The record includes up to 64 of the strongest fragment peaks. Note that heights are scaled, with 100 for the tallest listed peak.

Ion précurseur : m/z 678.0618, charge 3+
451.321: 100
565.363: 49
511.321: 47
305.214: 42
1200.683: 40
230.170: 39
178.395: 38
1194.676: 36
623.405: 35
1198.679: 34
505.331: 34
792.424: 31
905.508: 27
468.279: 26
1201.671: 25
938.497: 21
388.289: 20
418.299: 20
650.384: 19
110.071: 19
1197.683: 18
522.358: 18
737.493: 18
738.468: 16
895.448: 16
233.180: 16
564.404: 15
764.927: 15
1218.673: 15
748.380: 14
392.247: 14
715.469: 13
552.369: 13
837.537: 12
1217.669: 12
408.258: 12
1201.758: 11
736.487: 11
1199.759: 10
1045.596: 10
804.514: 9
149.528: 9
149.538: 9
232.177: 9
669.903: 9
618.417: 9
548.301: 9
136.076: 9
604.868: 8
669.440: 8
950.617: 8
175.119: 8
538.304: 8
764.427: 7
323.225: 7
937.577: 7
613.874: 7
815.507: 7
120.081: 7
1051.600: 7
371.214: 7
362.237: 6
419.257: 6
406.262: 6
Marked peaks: [(451.32, "y(1) +K(tmtpro)"), (565.36, "y(2) +N"), (815.51, "y(4) +HL"), (408.26, "y(4)^2+"), (1045.60, "y(6) +TE"), (764.43, "y(11)^2+"), (392.25, "b(1) +(tmtpro)-S"), (505.33, "b(2) +I"), (715.47, "b(4) +PI"), (1217.67, "b(9)"), (110.07, "immonium H"), (305.21, "intact tag"), (1218.67, "b(9) 13C")]
Rank 1: (tmtpro)-SIPINSATEHLNK(tmtpro)
Probability correct: 0.99
Elemental formula: C77[13C]14H152N20[15N]4O27
Mass error: +1.3 ppm
Share of listed intensity explained: 29%
Bond coverage: 7 of 12
Source protein: Resistance to glucose repression protein 1 (REG1, Q00816)
Observed mass: 2031.164 Da
Order taken from the database: P3-I4, N5-A7, T8-E9, H10-L11

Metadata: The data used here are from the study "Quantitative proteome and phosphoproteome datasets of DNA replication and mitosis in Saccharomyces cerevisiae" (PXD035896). The sample was taken from Saccharomyces cerevisiae. The sample: strain: W303; material: cells; genotype: wild type; medium: YEPD (yeast extract, peptone, glucose); method: TMT isobaric labelling. Enzymatic digestion was performed using trypsin. The data were collected using HCD fragmentation.